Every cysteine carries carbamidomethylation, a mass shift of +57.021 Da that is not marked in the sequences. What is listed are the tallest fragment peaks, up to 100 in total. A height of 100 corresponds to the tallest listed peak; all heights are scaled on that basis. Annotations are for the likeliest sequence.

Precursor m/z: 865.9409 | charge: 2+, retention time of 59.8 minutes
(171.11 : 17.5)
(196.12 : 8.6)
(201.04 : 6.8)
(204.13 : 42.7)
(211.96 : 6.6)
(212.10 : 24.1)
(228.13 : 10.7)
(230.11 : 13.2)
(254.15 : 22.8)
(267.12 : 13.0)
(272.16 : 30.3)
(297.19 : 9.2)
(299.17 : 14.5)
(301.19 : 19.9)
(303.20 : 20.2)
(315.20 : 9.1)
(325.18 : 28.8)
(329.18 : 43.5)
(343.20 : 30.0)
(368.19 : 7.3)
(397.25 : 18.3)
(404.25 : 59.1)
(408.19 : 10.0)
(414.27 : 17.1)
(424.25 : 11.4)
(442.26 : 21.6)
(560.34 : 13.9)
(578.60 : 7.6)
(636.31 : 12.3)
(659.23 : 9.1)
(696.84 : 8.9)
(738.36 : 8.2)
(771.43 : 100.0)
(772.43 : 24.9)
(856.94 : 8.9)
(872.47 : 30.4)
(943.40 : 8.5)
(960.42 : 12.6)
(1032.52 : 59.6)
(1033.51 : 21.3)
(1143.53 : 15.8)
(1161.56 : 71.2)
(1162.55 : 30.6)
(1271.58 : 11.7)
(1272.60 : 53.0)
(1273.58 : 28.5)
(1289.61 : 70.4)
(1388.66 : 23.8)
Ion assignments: 204.13 y(2) +GK, 303.20 y(3) +V, 404.25 y(4) +T, 560.34 y(6) +GV, 771.43 y(8) +PN, 872.47 y(9) +T, 1032.52 y(10) +C, 1161.56 y(11) +E, 1289.61 y(12) +Q, 1388.66 y(13) +V, 171.11 b(2) +IG, 272.16 b(3) +T, 343.20 b(4) +A, 442.26 b(5) +V, 1143.53 y(11)-H2O, 1272.60 y(12)-NH3, 636.31 y(12)-H2O++, 254.15 b(3)-H2O, 325.18 b(4)-H2O, 424.25 b(5)-H2O, 943.40 b(9)-NH3, 414.27 a(5), 856.94 parent-H2O++, 212.10 int(PN), 228.13 int(VQ), 230.11 int(GTA), 299.17 int(AVQ), 329.18 int(GTAV)
Peptide call: IGTAVQECTPNGVTVGK (confidence 99%)
PTMs: only the fixed ones
Calculated mass: 1729.8669 Da
Precursor error: +0.2 ppm
Matched intensity: 76%
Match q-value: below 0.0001
Species: Bacillus atrophaeus
Measured neutral mass: 1729.867 Da
Order taken from the database: I1-G2, P10-N11, G12-V13, G16-K17

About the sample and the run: The sample was obtained from Bacillus atrophaeus ATCC 9372. Recorded for this sample: strain: ATCC 9372; material: spores; extract: SDS-PAGE single band, trypsin digest. Proteolysis was carried out with trypsin. Recorded on Q Exactive HF.